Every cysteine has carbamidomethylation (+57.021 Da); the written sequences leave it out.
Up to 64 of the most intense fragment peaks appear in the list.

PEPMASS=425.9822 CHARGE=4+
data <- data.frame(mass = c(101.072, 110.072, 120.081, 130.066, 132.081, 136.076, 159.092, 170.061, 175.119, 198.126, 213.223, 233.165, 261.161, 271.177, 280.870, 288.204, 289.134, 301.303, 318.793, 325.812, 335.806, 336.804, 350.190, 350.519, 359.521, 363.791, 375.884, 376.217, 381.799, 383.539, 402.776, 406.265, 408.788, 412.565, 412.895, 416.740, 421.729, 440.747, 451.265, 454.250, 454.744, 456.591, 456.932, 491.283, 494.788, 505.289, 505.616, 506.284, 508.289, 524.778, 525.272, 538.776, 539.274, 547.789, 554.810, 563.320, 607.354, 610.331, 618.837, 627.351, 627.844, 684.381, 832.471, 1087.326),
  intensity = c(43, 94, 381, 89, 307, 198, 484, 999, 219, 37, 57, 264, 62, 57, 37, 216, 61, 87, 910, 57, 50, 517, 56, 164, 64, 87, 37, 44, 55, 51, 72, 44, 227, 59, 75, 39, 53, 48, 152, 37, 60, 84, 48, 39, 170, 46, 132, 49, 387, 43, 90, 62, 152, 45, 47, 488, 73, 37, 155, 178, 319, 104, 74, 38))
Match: WFLQ[Deamidated]HRPQVGYIR 95%
Modifications: deamidation on Q4
Precursor mass error: +2.9 ppm
Share of listed intensity explained: 47%
Bonds covered: 11 of 12
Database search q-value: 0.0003
Stretches of unproven order: P7-Q8
Assignments: 175.119 [y(1)] | 288.204 [y(2)] | 451.265 [y(3)] | 508.289 [y(4)] | 607.354 [y(5)] | 832.471 [y(7)] | 416.740 [y(7)^2] | 494.788 [y(8)^2] | 563.320 [y(9)^2] | 375.884 [y(9)^3] | 627.844 [y(10)^2] | 684.381 [y(11)^2] | 456.591 [y(11)^3] | 505.616 [y(12)^3] | 547.789 [b(8)^2] | 271.177 [y(2)-NH3] | 554.810 [y(9)-NH3^2] | 538.776 [b(8)-H2O^2] | 539.274 [b(8)-NH3^2] | 421.729 [prec-NH3^4] | 233.165 [FL-CO internal] | 261.161 [FL internal] | 101.072 [immonium Q] | 110.072 [immonium H] | 120.081 [immonium F] | 136.076 [immonium Y] | 159.092 [immonium W] | 376.217 [y(9)^3+i]

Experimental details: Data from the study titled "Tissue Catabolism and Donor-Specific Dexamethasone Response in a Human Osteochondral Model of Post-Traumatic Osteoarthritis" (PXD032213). Sample organism: Homo sapiens. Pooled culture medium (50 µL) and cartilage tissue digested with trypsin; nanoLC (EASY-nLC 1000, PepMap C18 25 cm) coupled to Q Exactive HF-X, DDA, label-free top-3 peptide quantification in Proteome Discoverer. Sample conditions: material: articular cartilage; clinical group: normal (Collins grade 0-1); treatment: no treatment; time: 21 days culture; medium: low-glucose phenol red-free DMEM. The protease here was trypsin. How were the spectra acquired? On Q Exactive HF-X, using HCD.